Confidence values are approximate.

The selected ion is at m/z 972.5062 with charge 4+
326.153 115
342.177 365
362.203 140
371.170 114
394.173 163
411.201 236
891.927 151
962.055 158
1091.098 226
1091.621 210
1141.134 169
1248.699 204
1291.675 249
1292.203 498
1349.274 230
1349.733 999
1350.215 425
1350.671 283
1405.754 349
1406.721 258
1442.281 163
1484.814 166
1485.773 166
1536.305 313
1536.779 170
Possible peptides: {"NNLSFIETSALDSTNVEEAFKNILTEIYRIVSQK": "possible, 60%"}
Measured neutral mass: 3885.996 Da
Interpreted peaks:
  362.203 y3
  962.055 y16++
  1091.098 y18++
  1405.754 y24++
  342.177 b3
  411.201 b4-H2O

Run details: In terms of species, the sample is from Mus musculus. Peptides were produced with trypsin as the protease. Recorded with HCD fragmentation (instrument: Orbitrap Exploris 480).